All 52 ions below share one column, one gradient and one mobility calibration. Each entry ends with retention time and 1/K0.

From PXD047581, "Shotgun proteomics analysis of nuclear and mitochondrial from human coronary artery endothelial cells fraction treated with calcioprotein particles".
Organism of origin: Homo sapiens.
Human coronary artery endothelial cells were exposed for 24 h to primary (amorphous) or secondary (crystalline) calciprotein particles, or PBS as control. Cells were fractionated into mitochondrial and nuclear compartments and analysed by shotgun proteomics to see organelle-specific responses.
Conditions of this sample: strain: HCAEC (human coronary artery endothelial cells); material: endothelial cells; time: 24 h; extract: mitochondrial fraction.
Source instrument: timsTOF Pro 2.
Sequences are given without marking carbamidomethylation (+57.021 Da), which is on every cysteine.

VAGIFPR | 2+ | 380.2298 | 19.3 min | 0.737
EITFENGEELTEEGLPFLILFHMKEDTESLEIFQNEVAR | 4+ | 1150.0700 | 53.5 min | 1.123
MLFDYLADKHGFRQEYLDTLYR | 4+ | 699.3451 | 42.9 min | 0.902
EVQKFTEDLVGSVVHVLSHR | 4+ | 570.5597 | 45.7 min | 0.817
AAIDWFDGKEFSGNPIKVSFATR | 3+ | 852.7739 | 44.3 min | 1.043
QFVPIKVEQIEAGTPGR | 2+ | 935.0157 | 31.0 min | 1.120
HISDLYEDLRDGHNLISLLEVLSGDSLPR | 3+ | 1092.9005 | 52.7 min | 1.098
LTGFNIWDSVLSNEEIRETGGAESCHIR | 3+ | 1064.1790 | 44.3 min | 1.232
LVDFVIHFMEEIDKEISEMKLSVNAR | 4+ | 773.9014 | 54.3 min | 0.985
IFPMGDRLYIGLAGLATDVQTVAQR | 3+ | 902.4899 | 51.3 min | 1.185
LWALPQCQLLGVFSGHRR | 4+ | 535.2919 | 44.0 min | 0.804
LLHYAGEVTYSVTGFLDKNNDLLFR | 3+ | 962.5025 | 46.9 min | 1.050
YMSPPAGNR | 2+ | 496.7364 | 9.4 min | 0.816
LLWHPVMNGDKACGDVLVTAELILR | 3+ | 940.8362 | 48.9 min | 1.067
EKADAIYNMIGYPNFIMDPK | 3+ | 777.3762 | 46.6 min | 0.909
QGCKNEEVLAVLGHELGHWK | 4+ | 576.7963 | 36.1 min | 0.839
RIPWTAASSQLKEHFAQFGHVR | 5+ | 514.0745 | 31.7 min | 0.836
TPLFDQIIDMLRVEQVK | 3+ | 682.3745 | 52.2 min | 0.943
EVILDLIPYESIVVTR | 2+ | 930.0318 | 51.8 min | 1.145
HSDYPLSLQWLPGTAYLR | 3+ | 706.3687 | 47.4 min | 0.876
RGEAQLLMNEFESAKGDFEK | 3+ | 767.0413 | 36.8 min | 0.978
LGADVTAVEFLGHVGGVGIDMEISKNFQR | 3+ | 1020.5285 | 48.7 min | 1.256
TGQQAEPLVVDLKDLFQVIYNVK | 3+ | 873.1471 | 53.9 min | 1.018
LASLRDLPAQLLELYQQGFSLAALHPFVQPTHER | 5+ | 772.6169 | 53.0 min | 0.978
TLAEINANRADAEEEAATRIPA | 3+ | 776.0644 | 27.5 min | 0.949
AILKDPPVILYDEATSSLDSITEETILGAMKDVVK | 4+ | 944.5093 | 53.8 min | 1.086
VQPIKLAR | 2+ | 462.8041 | 11.5 min | 0.823
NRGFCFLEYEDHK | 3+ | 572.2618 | 22.5 min | 0.822
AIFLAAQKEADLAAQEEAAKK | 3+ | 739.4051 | 26.4 min | 0.990
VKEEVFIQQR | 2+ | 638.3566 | 13.3 min | 0.934
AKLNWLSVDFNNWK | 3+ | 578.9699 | 42.9 min | 0.788
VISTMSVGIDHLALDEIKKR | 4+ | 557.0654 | 33.1 min | 0.830
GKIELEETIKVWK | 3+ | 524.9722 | 27.6 min | 0.823
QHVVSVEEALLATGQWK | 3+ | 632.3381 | 38.8 min | 0.934
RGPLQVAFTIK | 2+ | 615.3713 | 27.5 min | 0.946
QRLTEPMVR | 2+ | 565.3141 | 11.2 min | 0.878
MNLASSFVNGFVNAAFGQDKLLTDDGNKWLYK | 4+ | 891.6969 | 51.8 min | 1.093
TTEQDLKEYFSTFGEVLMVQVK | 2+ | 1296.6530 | 51.5 min | 1.378
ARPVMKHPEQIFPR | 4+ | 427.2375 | 13.5 min | 0.800
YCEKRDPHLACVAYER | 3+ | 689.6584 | 11.4 min | 0.858
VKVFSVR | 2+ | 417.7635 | 11.9 min | 0.791
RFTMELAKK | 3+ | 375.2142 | 10.7 min | 0.698
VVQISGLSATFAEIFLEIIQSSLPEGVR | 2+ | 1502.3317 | 54.6 min | 1.476
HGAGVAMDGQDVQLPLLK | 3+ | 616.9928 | 36.5 min | 0.858
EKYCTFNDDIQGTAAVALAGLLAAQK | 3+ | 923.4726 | 50.2 min | 1.162
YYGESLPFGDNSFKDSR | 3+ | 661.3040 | 30.0 min | 0.853
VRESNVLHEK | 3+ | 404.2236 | 7.2 min | 0.717
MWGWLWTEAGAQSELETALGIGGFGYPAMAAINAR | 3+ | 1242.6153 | 54.4 min | 1.163
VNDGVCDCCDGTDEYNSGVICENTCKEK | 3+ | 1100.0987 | 19.2 min | 1.044
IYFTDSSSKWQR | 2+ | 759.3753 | 19.3 min | 1.013
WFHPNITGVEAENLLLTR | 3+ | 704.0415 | 44.2 min | 0.897
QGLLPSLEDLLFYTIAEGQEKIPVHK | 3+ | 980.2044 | 53.2 min | 1.189